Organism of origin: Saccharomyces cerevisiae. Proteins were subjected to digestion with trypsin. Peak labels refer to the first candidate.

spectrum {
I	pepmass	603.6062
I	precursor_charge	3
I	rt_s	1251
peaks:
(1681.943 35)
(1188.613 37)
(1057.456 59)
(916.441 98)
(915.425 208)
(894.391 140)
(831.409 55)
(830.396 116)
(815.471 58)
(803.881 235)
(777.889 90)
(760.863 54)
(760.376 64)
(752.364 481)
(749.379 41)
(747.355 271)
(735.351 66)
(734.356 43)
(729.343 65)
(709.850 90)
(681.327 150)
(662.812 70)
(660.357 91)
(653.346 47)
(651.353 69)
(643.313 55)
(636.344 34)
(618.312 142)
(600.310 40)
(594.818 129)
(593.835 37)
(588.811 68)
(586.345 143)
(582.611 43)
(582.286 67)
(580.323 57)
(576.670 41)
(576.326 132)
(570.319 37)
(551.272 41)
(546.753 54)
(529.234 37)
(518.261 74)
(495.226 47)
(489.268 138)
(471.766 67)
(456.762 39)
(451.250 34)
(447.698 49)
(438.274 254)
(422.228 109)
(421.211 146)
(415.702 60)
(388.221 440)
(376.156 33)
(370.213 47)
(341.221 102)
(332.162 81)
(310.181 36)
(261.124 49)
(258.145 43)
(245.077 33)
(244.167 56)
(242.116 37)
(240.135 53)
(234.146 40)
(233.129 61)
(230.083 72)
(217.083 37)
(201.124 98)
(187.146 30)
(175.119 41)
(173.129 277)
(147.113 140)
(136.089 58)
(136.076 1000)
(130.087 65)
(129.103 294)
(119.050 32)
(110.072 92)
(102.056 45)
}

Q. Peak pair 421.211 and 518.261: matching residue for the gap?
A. The match is proline (P): gap 97.050, residue mass 97.053.

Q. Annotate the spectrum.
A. y1 +K 147.113, y2 +S 234.146, y4 +PG 388.221, y5 +T 489.268, y6 +E 618.312, y7 +E 747.355, y8 +M(ox) 894.391, y8²⁺ 447.698, y9 +Y 1057.456, y9²⁺ 529.234, b2 +KE 258.145, b3 +Y 421.211, b4 +P 518.261, b5 +Y 681.327, b6 +A 752.364, b7 +Y 915.425, y1-H2O 129.103, y1-NH3 130.087, y4-H2O 370.213, y7-H2O 729.343, y8-CH4SO 830.396, y8-CH4SO²⁺ 415.702, b2-H2O 240.135, b5-H2O²⁺ 332.162, b6-H2O 734.356, int. YP-CO 233.129, int. PGS 242.116, int. YP 261.124, int. YPYA 495.226, imm. E 102.056, imm. Y 136.076

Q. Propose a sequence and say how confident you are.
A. KEYPYAYM(ox)EETPGSK
Chance of being right: 99%

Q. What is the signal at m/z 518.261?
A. m/z 518.261 is due to b4, that is, the first 4 residues (KEYP), charge 1+.